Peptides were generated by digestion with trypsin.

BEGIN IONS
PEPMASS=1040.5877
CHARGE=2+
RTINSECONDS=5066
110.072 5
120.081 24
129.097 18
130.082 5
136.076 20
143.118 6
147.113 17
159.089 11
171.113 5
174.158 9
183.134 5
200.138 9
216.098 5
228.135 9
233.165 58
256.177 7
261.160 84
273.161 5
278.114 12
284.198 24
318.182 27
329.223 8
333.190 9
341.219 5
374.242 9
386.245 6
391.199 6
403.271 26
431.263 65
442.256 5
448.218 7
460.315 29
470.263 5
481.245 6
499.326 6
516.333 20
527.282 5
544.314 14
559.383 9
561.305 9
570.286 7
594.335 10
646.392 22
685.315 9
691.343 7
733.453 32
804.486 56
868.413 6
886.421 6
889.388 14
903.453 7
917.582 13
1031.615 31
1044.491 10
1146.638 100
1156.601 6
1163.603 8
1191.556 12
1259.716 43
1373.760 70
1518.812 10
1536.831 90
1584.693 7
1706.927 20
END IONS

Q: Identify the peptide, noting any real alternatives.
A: IFIGIYNIDNIASSVSIIK
Certainty: near certain

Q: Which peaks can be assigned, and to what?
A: 1146.64 (y11) | 1536.83 (y14) | 261.16 (b2) | 1373.76 (y13) | 431.26 (b4) | 233.17 (a2) | 804.49 (y8) | 1259.72 (y12) | 733.45 (y7) | 1031.62 (y10) | 460.32 (y4) | 318.18 (internal FIG) | 403.27 (a4) | 120.08 (imm F) | 284.20 (internal IGI) | 136.08 (imm Y) | 1706.93 (y16) | 147.11 (y1) | 917.58 (y9) | 278.11 (internal YN) | 1518.81 (y14-18) | 228.14 (internal NI) | 559.38 (y5) | 374.24 (b3) | 200.14 (internal NI-28) | 1163.60 (b10) | 448.22 (internal GIYN) | 391.20 (internal IYN) | 143.12 (internal IG-28) | 171.11 (internal IG)

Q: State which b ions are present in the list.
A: b2, b3, b4 and b10.

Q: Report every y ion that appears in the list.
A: y1, y4, y5, y7, y8, y9, y10, y11, y12, y13, y14 and y16.

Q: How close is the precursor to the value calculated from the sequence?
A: Referenced to the computed m/z of 1040.5881, the error is -0.4 ppm.

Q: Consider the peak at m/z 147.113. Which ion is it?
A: What appears at m/z 147.113 is y1, namely the last residue (K), charge 1+.